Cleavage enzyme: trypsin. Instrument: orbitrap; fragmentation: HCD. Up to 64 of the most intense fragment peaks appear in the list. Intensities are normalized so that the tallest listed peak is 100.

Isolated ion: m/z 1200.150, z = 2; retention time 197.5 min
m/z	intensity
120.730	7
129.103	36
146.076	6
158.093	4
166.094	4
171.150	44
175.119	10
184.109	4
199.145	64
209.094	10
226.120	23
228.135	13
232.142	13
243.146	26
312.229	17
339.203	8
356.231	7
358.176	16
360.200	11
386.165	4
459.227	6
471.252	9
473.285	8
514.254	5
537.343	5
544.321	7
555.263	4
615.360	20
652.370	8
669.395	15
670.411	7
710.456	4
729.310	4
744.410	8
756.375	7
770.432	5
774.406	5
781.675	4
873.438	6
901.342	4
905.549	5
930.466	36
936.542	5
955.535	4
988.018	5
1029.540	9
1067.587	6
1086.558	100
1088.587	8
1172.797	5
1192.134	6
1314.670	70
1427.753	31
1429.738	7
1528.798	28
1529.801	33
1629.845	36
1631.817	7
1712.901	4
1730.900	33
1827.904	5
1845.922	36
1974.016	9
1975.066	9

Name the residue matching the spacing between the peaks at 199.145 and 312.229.
That is a gap of 113.084, so it matches leucine or isoleucine (L/I) (residue mass 113.084).

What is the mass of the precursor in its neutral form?
From (m/z − 1.00728) × 2 we get 2398.285 Da.

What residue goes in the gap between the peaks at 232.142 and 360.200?
They sit 128.058 apart, and that matches glutamine (Q) (residue mass 128.059).

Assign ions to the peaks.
{"y(1)+ +R": 175.119, "y(2)+ +G": 232.142, "y(3)+ +Q": 360.200, "y(4)+ +I": 473.285, "y(5)+ +A": 544.321, "y(6)+ +A": 615.360, "y(8)+ +EE": 873.438, "y(9)+ +G": 930.466, "y(10)+ +V": 1029.540, "y(11)+ +G": 1086.558, "y(13)+ +ID": 1314.670, "y(14)+ +I": 1427.753, "y(15)+ +T": 1528.798, "y(16)+ +T": 1629.845, "y(17)+ +T": 1730.900, "y(18)+ +D": 1845.922, "y(19)+ +K": 1974.016, "b(2)+ +VV": 199.145, "b(3)+ +I": 312.229, "b(6)+ +NKD": 669.395, "y(1)-NH3+": 158.093, "y(17)-H2O+": 1712.901, "y(18)-H2O+": 1827.904, "b(5)-NH3+": 537.343, "b(6)-NH3+": 652.370, "a(2)+": 171.150, "int(IN)": 228.135, "int(NK)": 243.146, "int(INK)": 356.231, "y(15)+ isotope": 1529.801}

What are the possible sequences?
VVINKDTTTIIDGVGEEAAIQGR [0.99]

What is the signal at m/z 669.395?
You are looking at b(6)+ at m/z 669.395, which corresponds to the first 6 residues (VVINKD), charge 1+.

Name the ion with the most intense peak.
The peak at m/z 1086.558 is y(11)+: the last 11 residues (GVGEEAAIQGR), charge 1+.